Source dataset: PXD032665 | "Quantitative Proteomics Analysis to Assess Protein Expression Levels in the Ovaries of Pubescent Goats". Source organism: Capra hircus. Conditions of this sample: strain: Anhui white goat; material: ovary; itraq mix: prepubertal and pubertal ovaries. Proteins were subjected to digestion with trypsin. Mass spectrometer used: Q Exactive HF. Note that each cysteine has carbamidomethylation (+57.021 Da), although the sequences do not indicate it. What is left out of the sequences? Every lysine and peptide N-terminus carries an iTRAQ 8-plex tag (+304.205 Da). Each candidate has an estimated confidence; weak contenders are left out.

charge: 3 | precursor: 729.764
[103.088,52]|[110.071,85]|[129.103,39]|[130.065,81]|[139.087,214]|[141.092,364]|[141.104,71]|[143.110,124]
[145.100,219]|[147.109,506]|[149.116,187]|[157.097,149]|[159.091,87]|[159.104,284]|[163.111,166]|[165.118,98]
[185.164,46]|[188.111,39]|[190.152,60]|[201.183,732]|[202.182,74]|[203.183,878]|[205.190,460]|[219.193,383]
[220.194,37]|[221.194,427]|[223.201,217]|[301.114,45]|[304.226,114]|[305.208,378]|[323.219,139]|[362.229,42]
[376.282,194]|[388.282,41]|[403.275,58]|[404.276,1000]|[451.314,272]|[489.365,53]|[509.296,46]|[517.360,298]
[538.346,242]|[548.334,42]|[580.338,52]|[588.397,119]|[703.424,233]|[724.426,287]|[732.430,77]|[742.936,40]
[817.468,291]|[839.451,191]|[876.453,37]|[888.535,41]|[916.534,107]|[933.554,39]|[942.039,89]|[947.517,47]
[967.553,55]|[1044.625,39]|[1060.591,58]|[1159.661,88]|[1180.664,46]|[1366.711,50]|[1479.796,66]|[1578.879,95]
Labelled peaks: y1 +K (451.314), y2 +S (538.346), y3 +W (724.426), y4 +D (839.451), y7++ +NVK (742.936), b1 +V (404.276), b2 +I (517.360), b3 +A (588.397), b4 +D (703.424), b5 +N (817.468), b6 +V (916.534), b8++ +KD (732.430), a1 (376.282), a2 (489.365), a6 (888.535), int ADN (301.114), imm. W (159.091), tag ion (305.208)
Ranked matches:
1. VIADNVKDWSK, 99%
PTMs: only the fixed ones
Elemental formula: C78[13C]21H163N24[15N]3O27
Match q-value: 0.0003
Neutral mass: 2186.270 Da
Order not shown by the fragments: none